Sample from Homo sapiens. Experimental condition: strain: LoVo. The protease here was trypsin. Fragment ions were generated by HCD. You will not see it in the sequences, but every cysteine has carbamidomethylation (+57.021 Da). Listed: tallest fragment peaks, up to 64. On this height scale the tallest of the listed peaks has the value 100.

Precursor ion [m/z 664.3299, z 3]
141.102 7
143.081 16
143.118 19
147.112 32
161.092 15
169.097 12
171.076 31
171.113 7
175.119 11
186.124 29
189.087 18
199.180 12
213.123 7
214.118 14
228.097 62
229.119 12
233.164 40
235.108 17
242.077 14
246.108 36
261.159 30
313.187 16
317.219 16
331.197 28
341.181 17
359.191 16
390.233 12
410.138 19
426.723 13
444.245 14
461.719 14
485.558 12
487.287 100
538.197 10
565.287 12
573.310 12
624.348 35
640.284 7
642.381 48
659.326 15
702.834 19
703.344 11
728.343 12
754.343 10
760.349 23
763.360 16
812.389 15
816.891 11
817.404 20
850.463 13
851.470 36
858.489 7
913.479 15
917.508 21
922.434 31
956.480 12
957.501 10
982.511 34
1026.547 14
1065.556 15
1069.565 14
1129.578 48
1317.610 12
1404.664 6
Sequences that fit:
1) STGLLDSGMFMNIHPSGVK (0.99)
PTMs: none | Elemental formula: C86H139N23O27S2 | Calculated mass: 1989.9652 Da | Precursor error: +1.3 ppm | Cleavages seen: 13 of 18 | Taxon: Homo sapiens | Order not fixed by the main ion series: S1-T2, G8-M9, N12-I13, S16-V18
Peak annotations: [(143.118, "internal GL-CO"), (147.112, "y1"), (161.092, "a2"), (171.076, "b2-H2O"), (171.113, "internal GL"), (189.087, "b2"), (228.097, "b3-H2O"), (229.119, "internal LD"), (246.108, "b3"), (331.197, "a4"), (341.181, "b4-H2O"), (359.191, "b4"), (390.233, "y4"), (487.287, "y5"), (565.287, "y10++"), (624.348, "y6"), (659.326, "y12++"), (702.834, "y13++"), (760.349, "y14++"), (816.891, "y15++"), (851.470, "y8"), (982.511, "y9"), (1129.578, "y10"), (1404.664, "y13")]